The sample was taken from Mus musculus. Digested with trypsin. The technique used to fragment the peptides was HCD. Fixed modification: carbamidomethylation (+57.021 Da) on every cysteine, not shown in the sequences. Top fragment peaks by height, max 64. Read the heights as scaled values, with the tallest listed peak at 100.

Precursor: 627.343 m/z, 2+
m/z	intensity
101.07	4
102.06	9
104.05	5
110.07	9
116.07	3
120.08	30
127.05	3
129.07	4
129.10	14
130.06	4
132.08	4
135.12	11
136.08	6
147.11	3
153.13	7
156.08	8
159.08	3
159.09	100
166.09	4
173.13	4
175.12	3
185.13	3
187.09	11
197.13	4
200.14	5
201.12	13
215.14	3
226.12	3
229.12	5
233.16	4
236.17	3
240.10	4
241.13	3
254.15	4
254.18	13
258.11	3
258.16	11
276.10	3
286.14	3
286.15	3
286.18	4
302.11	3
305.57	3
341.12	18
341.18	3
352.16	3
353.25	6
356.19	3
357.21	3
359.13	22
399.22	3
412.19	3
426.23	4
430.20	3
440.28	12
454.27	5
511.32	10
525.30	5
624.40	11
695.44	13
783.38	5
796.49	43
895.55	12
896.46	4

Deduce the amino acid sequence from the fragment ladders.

Precursor at m/z 627.343 and 2+, hence neutral mass 1252.671 Da.

Here is the y series, read from the C-terminus and starting from water plus a proton (19.018):
y1 153.13: +134.11 = K(+6.02)
y2 254.18: +101.05 = T
y3 353.25: +99.07 = V
y4 440.28: +87.03 = S
y5 511.32: +71.04 = A
y6 624.40: +113.08 = L/I
y7 695.44: +71.04 = A
y8 796.49: +101.05 = T
y9 895.55: +99.06 = V
Going from the last y ion to the whole peptide (MH+): 358.13 = a gap, left open

That gives [gap 358.13]VTALASVTK(+6); these steps do not settle the rest. L stands for leucine or isoleucine, which have the same mass.

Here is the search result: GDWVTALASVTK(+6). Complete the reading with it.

- GDW: calculated 358.128, observed 358.13
Total: 1252.676 Da calculated, 1252.671 Da from the precursor.

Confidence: 99%
Marked peaks:
153.13 → y_1
254.18 → y_2
353.25 → y_3
440.28 → y_4
511.32 → y_5
624.40 → y_6
695.44 → y_7
796.49 → y_8
895.55 → y_9
359.13 → b_3
135.12 → y_1-H2O
236.17 → y_2-H2O
341.12 → b_3-H2O
159.08 → internal AS
173.13 → internal VT-CO
185.13 → internal AL
201.12 → internal VT
258.16 → internal WV-CO
286.15 → internal WV
286.18 → internal TAL
302.11 → internal DW
357.21 → internal TALA
159.09 → immonium W